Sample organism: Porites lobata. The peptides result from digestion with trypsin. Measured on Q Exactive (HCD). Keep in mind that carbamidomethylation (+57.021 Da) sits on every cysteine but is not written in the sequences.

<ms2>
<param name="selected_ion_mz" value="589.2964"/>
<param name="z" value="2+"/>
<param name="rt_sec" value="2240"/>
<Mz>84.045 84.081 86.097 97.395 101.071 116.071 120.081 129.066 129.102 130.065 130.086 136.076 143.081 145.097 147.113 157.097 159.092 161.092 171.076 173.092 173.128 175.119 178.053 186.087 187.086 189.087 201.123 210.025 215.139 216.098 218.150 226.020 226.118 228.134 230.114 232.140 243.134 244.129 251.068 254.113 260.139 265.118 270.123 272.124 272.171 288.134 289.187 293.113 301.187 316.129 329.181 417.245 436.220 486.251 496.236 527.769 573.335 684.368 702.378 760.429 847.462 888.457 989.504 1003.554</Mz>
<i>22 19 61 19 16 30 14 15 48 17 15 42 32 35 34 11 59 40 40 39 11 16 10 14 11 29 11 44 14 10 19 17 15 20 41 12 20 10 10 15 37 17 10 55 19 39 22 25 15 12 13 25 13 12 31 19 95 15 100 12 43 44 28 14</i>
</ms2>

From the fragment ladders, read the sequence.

The precursor ion at m/z 589.2964 carries charge 2+, so its neutral mass is 1176.578 Da.

We read the y series from the C-terminus, starting from water plus a proton (19.018):
y1 147.113: +128.095 = K
y2 218.150: +71.037 = A
y3 289.187: +71.037 = A
y4 417.245: +128.058 = Q
y? 573.335: +156.090 = a gap that may be R, or G + V (this step gives no order)
y? 702.378: +129.043 = E
y? 888.457: +186.079 = W
y? 989.504: +101.047 = T
Intact peptide (MH+) less the final y ion: 188.08 = a gap that may be G + M, or S + T (this step gives no order)

Together the steps give <gap 188.08>TWE<gap 156.090>QAAK, with each open stretch written as its mass.

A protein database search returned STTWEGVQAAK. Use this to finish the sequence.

188.08: ST, 188.080 by calculation
156.090: GV, 156.090 by calculation
The whole peptide comes to 1176.578 Da, against 1176.578 measured.

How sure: near certain
What each peak is: 84.045 (imm E-H2O); 84.081 (imm K-NH3); 101.071 (imm Q); 129.102 (y1-H2O); 130.086 (y1-NH3); 147.113 (y1); 159.092 (imm W); 161.092 (a2); 171.076 (b2-H2O); 189.087 (b2); 201.123 (y2-NH3); 218.150 (y2); 272.124 (b3-H2O); 289.187 (y3); 417.245 (y4); 436.220 (y8-NH3²⁺); 486.251 (y9-H2O²⁺); 573.335 (y6); 684.368 (y7-H2O); 702.378 (y7); 888.457 (y8); 989.504 (y9)